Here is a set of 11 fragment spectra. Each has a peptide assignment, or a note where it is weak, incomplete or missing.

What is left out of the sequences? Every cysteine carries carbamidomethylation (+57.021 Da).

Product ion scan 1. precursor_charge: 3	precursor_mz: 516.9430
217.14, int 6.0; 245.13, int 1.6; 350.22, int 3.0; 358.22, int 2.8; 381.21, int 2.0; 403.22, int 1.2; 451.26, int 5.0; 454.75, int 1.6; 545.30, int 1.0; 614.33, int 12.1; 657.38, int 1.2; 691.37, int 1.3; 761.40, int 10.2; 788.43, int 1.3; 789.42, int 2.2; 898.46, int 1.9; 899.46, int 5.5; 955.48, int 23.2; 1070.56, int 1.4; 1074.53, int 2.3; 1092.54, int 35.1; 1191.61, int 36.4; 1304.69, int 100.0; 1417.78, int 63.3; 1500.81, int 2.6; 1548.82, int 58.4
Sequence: MLLVHGHFYYIR, probability 99%
Observed mass: 1547.807 Da
Peak identities: 217.14 a2, 245.13 b2, 350.22 LVH internal, 358.22 b3, 381.21 y5^2, 451.26 y3, 614.33 y4, 761.40 y5, 788.43 b7, 898.46 y6, 955.48 y7, 1092.54 y8, 1191.61 y9, 1304.69 y10, 1417.78 y11, 1548.82 p

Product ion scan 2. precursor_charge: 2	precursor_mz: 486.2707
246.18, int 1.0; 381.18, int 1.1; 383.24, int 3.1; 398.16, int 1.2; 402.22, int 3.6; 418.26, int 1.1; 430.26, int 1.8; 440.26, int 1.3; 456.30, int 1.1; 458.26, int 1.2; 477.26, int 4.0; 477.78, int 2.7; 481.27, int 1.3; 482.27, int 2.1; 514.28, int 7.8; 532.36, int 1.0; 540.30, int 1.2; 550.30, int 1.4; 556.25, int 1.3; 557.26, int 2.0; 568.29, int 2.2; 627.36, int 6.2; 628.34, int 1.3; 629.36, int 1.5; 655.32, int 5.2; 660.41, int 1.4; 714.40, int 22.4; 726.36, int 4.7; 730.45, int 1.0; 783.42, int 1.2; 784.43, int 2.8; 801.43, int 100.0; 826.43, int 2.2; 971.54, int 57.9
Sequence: GISSIMHVK, probability 99%
From protein: Low-density lipoprotein receptor-related protein 2 (Lrp2, A2ARV4) | Residues: 952-960 | Observed mass: 970.527 Da
Peak identities: 246.18 y2, 383.24 y3, 430.26 a5, 440.26 b5-18, 458.26 b5, 477.26 p-18^2, 514.28 y4, 627.36 y5, 714.40 y6, 726.36 b7, 783.42 y7-18, 801.43 y7, 971.54 p

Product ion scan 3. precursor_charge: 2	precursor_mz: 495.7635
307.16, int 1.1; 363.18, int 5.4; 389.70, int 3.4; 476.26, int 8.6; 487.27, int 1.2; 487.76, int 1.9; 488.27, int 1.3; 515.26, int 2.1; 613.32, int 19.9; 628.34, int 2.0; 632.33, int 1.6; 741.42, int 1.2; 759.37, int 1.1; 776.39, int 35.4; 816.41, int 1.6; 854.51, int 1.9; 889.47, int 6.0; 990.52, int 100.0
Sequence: TLYHLGMR, probability 99%
From protein: Dipeptidase 1 (Dpep1, P31428) | Residues: 155-162 | Observed mass: 989.512 Da
Peak identities: 307.16 y5^2, 363.18 y3, 476.26 y4, 487.27 a4, 515.26 b4, 613.32 y5, 628.34 b5, 759.37 y6-17, 776.39 y6, 816.41 b7, 889.47 y7, 990.52 p

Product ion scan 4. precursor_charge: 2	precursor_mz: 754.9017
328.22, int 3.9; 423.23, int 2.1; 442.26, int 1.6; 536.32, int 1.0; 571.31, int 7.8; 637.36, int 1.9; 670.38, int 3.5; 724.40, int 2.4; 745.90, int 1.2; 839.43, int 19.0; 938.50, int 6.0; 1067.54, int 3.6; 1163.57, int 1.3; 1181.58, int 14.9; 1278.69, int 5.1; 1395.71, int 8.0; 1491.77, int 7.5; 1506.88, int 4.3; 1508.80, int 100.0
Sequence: ETRALSSEVLTFR, probability 90%
From protein: Myosin, heavy chain 15 (Myh15, E9Q264) | Residues: 1464-1476 | Observed mass: 1507.789 Da
Peak identities: 423.23 y3, 536.32 y4, 571.31 b5, 745.90 p-18^2, 938.50 y8, 1278.69 y11, 1508.80 p

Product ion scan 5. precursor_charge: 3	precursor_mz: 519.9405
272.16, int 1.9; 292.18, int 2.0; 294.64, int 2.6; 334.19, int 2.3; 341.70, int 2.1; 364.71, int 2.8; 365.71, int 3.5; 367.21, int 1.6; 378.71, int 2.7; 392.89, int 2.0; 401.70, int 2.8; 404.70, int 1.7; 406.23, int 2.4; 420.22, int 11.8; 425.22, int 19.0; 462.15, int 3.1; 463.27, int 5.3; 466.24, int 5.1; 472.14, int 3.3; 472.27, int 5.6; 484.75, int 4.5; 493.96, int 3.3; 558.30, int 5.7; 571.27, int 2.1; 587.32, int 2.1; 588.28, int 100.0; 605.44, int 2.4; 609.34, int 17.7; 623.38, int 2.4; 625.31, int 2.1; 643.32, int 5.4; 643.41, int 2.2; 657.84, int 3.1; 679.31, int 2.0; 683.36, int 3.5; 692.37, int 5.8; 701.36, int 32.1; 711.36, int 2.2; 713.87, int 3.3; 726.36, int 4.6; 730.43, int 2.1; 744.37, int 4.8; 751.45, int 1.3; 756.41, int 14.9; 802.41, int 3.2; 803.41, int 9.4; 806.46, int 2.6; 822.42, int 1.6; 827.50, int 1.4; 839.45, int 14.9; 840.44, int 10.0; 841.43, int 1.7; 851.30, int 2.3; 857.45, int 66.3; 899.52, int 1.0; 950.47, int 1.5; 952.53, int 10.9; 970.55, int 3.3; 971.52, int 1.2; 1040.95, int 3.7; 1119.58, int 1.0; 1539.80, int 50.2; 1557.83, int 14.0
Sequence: LTHSGIFTLYSYR, probability 99%
From protein: Presequence protease, mitochondrial (Pitrm1, Q8K411) | Residues: 911-923 | Observed mass: 1556.800 Da
Peak identities: 294.64 y4^2, 334.19 b3-18, 378.71 b7^2, 401.70 y6^2, 420.22 b8-18^2, 425.22 y3, 466.24 y7-18^2, 558.30 b10-18^2, 588.28 y4, 609.34 b6, 683.36 y5-18, 701.36 y5, 713.87 y12-18^2, 756.41 b7, 802.41 y6, 839.45 b8-18, 857.45 b8, 952.53 b9-18, 970.55 b9, 1119.58 y9

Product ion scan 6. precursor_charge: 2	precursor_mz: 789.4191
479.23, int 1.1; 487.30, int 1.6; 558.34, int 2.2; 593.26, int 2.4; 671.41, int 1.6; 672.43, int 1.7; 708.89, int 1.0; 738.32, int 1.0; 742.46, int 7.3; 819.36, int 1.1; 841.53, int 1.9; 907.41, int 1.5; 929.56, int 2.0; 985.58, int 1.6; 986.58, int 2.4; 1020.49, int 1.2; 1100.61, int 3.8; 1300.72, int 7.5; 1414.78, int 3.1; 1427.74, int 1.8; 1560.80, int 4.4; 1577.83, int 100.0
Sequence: YNSLDLRIGLEER, probability 90%
From protein: Protein piccolo (Pclo, Q9QYX7) | Residues: 3934-3946 | Observed mass: 1576.824 Da
Peak identities: 593.26 b5, 985.58 y8, 1100.61 y9, 1300.72 y11, 1414.78 y12, 1577.83 p

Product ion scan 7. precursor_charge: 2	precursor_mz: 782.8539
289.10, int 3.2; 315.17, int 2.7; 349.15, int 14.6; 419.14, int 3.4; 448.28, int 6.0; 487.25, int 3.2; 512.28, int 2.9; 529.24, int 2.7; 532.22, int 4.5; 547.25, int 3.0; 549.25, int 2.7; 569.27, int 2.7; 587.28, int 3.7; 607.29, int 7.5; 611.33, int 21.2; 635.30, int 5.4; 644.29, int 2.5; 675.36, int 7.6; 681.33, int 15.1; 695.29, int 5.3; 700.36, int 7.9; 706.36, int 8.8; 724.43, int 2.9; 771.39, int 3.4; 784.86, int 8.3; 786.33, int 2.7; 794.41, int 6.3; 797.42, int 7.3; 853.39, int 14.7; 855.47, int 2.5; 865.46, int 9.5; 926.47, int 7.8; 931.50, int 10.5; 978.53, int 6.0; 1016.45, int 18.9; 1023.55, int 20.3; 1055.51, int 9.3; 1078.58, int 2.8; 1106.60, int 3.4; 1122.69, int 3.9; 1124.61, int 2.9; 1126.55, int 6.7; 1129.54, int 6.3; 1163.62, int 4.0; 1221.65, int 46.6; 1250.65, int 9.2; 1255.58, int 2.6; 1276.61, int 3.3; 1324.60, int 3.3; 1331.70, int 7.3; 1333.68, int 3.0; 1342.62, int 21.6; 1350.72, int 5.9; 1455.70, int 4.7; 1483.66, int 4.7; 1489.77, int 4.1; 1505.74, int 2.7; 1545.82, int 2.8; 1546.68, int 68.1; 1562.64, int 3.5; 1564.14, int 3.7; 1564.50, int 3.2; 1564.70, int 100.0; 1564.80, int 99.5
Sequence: QCFLYM(+15.99)VCQTAK, probability 90%
From protein: Glycine N-acyltransferase-like protein Keg1 (Keg1, Q9DCY0) | Residues: 129-140 | Observed mass: 1563.693 Da
Peak identities: 289.10 b2, 419.14 b3-17, 532.22 b4-17, 549.25 b4, 607.29 y5, 695.29 b5-17, 706.36 y6, 853.39 y7, 1016.45 y8, 1129.54 y9, 1276.61 y10, 1564.70 p

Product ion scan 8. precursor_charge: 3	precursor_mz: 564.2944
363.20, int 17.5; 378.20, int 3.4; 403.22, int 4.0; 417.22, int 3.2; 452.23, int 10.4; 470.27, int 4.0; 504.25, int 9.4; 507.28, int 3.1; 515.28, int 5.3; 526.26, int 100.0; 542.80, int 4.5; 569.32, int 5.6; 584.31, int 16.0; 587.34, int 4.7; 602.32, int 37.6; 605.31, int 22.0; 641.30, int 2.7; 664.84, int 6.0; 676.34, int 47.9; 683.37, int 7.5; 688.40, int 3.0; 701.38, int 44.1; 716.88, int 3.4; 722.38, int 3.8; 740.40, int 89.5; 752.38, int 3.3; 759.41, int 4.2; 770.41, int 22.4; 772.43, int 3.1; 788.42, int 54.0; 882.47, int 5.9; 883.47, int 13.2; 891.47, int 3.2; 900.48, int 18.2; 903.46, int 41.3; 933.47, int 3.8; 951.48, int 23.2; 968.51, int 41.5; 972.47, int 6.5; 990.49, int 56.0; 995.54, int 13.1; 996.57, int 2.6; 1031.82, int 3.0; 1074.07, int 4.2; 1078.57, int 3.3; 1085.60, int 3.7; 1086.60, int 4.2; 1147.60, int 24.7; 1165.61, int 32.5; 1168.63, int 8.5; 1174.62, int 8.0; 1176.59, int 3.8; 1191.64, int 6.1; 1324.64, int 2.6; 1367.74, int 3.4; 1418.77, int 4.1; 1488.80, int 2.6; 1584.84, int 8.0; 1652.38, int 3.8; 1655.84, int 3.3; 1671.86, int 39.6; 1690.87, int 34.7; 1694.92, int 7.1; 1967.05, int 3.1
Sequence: DTVAKSVTGMVDLAQR, probability 80%; or anything else, probability 20%
Observed mass: 1689.861 Da
Peak identities: 470.27 y4-17, 515.28 b5, 584.31 b6-18, 602.32 b6, 683.37 b7-18, 701.38 b7, 788.42 y15^2, 972.47 b10-18, 990.49 b10, 1176.59 y11, 1690.87 p

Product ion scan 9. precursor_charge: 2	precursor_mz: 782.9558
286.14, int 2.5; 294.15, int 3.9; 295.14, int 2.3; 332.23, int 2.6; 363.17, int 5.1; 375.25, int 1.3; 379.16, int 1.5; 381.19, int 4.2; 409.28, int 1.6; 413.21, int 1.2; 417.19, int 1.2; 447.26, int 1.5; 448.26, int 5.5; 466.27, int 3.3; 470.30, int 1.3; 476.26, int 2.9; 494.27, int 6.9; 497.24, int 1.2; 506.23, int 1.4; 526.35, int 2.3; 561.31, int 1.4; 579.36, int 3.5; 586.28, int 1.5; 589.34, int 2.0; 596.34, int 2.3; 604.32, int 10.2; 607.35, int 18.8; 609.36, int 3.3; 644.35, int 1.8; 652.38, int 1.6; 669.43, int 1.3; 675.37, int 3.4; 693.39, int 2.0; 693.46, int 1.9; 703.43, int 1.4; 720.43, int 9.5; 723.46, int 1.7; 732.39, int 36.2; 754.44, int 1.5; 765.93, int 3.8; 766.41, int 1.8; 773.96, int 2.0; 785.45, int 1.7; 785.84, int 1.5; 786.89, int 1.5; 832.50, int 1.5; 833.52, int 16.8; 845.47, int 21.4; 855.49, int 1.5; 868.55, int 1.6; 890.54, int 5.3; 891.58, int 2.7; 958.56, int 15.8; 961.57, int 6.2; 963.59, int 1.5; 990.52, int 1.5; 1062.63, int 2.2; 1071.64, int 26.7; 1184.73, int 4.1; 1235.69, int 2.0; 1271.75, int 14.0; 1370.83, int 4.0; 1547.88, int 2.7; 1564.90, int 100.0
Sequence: GHVSIILLGATGDLAK, probability 99%
From protein: GDH/6PGL endoplasmic bifunctional protein (H6pd, Q8CFX1) | Residues: 21-36 | Observed mass: 1563.897 Da
Peak identities: 286.14 GDL internal, 294.15 b3, 363.17 b4-18, 381.19 b4, 466.27 a5, 476.26 b5-18, 494.27 b5, 579.36 a6, 589.34 b6-18, 604.32 y6, 607.35 b6, 675.37 y7, 720.43 b7, 732.39 y8, 754.44 y15^2, 773.96 p-18^2, 833.52 b8, 845.47 y9, 890.54 b9, 958.56 y10, 961.57 b10, 1062.63 b11, 1071.64 y11, 1184.73 y12, 1271.75 y13, 1370.83 y14, 1564.90 p

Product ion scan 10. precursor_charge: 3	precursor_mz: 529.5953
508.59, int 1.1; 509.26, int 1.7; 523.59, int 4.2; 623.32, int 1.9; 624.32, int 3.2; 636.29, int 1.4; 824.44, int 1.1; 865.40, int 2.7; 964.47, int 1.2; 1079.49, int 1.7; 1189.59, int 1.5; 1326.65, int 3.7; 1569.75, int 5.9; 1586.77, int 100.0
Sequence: LM(+15.99)HTHQTVDFVSR, probability 90%
From protein: Inositol oxygenase (Miox, Q9QXN5) | Residues: 46-58 | Observed mass: 1585.764 Da
Peak identities: 523.59 p-18^3, 623.32 y5, 636.29 b5, 865.40 b7, 964.47 b8, 1079.49 b9, 1189.59 y10, 1326.65 y11, 1586.77 p

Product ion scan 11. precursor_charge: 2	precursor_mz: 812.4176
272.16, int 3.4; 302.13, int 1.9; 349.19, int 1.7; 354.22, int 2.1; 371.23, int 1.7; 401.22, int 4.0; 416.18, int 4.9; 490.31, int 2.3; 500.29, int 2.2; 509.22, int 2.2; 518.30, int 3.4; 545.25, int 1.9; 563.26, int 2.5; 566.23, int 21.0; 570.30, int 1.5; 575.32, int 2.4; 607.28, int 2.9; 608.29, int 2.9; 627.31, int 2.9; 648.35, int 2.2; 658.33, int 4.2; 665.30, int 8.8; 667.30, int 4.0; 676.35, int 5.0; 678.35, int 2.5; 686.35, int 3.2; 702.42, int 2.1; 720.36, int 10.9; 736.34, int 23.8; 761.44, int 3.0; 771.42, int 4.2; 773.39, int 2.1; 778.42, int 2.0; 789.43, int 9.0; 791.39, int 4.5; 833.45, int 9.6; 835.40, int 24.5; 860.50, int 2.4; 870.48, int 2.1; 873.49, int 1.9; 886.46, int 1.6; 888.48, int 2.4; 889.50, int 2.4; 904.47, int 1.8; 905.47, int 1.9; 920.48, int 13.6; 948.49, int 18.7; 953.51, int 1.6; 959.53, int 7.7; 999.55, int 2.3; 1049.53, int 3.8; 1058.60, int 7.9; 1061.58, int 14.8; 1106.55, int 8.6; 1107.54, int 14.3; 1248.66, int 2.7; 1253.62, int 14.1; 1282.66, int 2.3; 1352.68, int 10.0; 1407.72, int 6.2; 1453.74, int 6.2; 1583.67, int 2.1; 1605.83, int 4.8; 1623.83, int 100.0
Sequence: FAGTWLLVAVGSSCR, probability 99%
From protein: Complement component C8 gamma chain (C8g, Q8VCG4) | Residues: 47-61 | Observed mass: 1622.821 Da
Peak identities: 401.22 TWL internal, 509.22 y4, 545.25 b5-18, 563.26 b5, 566.23 y5, 648.35 a6, 658.33 b6-18, 665.30 y6, 676.35 b6, 736.34 y7, 771.42 b7-18, 789.43 b7, 835.40 y8, 860.50 a8, 870.48 b8-18, 888.48 b8, 948.49 y9, 959.53 b9, 1058.60 b10, 1061.58 y10, 1623.83 p

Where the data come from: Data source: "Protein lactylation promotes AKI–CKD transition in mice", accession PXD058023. The origin of the sample is Mus musculus. Enzyme used for proteolysis: trypsin. Run on timsTOF Pro. Fragment peaks have been charge-reduced to 1+ wherever their charge could be determined.